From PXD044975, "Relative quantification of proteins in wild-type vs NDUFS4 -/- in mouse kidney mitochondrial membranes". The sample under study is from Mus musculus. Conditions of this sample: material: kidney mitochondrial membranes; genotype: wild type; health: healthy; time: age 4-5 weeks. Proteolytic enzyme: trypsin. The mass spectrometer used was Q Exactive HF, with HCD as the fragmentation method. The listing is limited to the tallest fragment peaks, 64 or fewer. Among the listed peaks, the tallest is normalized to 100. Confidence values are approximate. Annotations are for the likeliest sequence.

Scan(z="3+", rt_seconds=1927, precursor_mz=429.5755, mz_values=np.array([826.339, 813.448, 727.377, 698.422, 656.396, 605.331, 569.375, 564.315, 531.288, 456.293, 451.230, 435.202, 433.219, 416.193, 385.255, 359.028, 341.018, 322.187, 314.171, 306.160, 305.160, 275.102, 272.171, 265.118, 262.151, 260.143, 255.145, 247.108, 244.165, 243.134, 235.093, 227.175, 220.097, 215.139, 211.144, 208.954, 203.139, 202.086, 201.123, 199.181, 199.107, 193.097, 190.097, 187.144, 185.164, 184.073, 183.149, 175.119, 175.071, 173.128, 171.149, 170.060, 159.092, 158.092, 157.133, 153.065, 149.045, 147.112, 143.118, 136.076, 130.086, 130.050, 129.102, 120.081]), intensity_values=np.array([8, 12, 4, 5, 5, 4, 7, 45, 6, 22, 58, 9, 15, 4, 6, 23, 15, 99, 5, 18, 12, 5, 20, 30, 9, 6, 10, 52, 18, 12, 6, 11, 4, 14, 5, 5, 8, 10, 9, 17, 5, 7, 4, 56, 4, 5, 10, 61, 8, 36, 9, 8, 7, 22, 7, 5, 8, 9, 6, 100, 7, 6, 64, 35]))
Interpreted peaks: {"175.12": "y1", "272.17": "y2", "385.26": "y3", "456.29": "y4", "569.38": "y5", "698.42": "y6", "813.45": "y7", "215.14": "b2", "158.09": "y1-NH3", "255.15": "y2-NH3", "187.14": "a2", "314.17": "int(EIA)"}
Peptide call: TIMKDEIAIPR [0.99]
Modified residues: none
Elemental formula: C56H99N15O17S
Theoretical neutral mass: 1285.7064 Da
Error: -1.3 ppm
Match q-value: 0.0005
Organism: Mus musculus
Measured neutral mass: 1285.705 Da